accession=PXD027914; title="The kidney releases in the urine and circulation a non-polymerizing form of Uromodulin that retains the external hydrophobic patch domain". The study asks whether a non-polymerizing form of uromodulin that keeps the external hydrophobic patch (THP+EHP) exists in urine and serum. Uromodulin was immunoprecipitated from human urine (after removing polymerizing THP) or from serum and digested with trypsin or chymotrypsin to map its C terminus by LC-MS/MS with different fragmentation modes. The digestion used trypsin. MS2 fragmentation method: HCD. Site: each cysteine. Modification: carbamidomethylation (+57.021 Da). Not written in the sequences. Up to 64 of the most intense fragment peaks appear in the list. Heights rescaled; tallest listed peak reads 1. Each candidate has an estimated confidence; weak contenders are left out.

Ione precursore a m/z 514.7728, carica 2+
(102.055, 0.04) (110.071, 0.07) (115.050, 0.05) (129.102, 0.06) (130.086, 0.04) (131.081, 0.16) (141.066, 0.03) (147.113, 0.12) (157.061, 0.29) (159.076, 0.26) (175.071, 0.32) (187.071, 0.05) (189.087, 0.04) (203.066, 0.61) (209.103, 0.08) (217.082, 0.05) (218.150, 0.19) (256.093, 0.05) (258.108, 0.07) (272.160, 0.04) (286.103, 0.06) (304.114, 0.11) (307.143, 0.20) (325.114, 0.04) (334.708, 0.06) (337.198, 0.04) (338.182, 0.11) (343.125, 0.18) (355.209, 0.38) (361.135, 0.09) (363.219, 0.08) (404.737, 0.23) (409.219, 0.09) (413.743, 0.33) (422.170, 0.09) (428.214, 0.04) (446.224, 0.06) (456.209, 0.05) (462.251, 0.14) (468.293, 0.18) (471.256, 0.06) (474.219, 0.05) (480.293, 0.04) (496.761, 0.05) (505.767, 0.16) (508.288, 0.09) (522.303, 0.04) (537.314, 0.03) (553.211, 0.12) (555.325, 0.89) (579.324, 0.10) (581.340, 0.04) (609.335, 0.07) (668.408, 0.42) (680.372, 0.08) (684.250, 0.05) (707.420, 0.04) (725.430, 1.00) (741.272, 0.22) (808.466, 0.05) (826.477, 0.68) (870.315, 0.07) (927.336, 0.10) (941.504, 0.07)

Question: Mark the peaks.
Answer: 147.113 [y1+ +K]; 218.150 [y2+ +A]; 355.209 [y3+ +H]; 468.293 [y4+ +L]; 555.325 [y5+ +S]; 668.408 [y6+ +L]; 334.708 [y6++]; 725.430 [y7+ +G]; 363.219 [y7++]; 826.477 [y8+ +T]; 413.743 [y8++]; 941.504 [y9+ +D]; 471.256 [y9++]; 203.066 [b2+ +SD]; 304.114 [b3+ +T]; 361.135 [b4+ +G]; 474.219 [b5+ +L]; 129.102 [y1-H2O+]; 130.086 [y1-NH3+]; 337.198 [y3-H2O+]; 338.182 [y3-NH3+]; 537.314 [y5-H2O+]; 707.420 [y7-H2O+]; 808.466 [y8-H2O+]; 404.737 [y8-H2O++]; 462.251 [y9-H2O++]; 286.103 [b3-H2O+]; 343.125 [b4-H2O+]; 456.209 [b5-H2O+]; 175.071 [a2+]; 446.224 [a5+]; 505.767 [p-H2O++]; 189.087 [internal-DT-CO]; 209.103 [internal-HA]; 217.082 [internal-DT]; 272.160 [internal-TGL]; 409.219 [internal-SLHA]; 110.071 [immonium H]

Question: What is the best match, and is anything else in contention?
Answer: SDTGLSLHAK
Probability correct: 0.99
Probably mixed in: TGEGMMDCK [z=2] - 159.076 [b2+]; 307.143 [y2+]; 422.170 [y3+]; 553.211 [y4+]; 684.250 [y5+]; 741.272 [y6+]; 870.315 [y7+]; 927.336 [y8+]